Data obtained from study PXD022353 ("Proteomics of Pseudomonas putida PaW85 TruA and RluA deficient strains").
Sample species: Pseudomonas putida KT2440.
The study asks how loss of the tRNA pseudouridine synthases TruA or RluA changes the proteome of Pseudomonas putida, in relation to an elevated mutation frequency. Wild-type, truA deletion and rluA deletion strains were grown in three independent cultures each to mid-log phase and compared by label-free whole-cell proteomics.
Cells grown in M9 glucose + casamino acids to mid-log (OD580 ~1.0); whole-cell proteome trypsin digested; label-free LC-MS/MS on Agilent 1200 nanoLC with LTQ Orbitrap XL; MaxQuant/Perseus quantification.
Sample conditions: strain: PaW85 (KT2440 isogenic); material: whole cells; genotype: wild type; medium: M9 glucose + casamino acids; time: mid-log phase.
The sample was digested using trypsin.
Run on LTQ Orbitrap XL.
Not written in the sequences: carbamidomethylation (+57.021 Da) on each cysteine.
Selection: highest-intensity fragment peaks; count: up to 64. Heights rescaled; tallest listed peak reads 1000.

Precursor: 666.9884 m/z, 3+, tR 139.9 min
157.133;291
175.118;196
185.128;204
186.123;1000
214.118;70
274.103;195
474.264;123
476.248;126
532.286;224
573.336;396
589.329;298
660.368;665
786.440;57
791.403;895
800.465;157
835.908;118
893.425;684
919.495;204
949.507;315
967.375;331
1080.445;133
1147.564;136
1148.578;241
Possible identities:
1) NVDGHDAEEIKMAIETAR, 99%
Mods: none; Elemental formula: C82H135N25O31S; Explained intensity: 74%; Cleavages seen: 9 of 17; Taxon: Pseudomonas putida; Neutral mass: 1997.943 Da; Order taken from the database: N1-V2, G4-E9, E15-A17
Peaks accounted for: 157.133 -> internal AI-CO, 175.118 -> y1+, 185.128 -> internal AI, 186.123 -> a2+, 214.118 -> b2+, 476.248 -> y4+, 589.329 -> y5+, 660.368 -> y6+, 791.403 -> y7+, 835.908 -> y15++, 893.425 -> y16++, 919.495 -> y8+, 967.375 -> b9+, 1080.445 -> b10+